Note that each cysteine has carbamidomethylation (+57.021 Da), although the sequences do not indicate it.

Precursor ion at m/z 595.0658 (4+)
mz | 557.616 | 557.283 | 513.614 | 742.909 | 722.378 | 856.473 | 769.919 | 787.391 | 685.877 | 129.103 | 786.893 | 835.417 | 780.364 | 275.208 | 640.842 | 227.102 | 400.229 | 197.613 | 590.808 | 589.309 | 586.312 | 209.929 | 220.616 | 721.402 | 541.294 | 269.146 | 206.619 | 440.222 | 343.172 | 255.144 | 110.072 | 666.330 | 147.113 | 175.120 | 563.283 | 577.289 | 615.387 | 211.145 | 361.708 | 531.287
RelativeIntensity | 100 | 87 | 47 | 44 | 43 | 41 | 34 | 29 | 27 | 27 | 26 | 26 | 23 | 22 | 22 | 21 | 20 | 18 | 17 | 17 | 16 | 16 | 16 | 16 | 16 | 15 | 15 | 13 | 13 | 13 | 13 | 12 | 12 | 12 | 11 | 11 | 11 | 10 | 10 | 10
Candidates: {"ERGPPEGGLNEDERLLPKDKK": "99%"}
PTMs: none
Theoretical neutral mass: 2376.2397 Da
Precursor error: -2.4 ppm
Share of listed intensity explained: 31%
Source protein: Tyrosine-protein kinase ABL1 (ABL1, P00519)
Taxon: Homo sapiens
Precursor neutral mass: 2376.234 Da
Order not fixed by the main ion series: E1-G3, E11-L16, P17-D19
Fragment matches:
ion	m/z
y1 +K	147.113
y2 +K	275.208
y5 +PKD	615.387
y11 2+	685.877
y12 2+ +N	742.909
y15 2+ +GGL	856.473
b3 +ERG	343.172
b4 +P	440.222
b4 2+	220.616
b5 2+ +P	269.146
b6 +E	666.330
b8 +GG	780.364
y1-H2O	129.103
precursor-NH3 4+	590.808

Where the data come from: Material from Homo sapiens was analysed. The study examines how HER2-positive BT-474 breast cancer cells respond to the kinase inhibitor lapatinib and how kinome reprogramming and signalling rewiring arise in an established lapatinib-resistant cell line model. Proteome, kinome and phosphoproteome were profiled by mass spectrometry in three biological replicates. Cleaved with trypsin. Tandem mass spectra were obtained by HCD.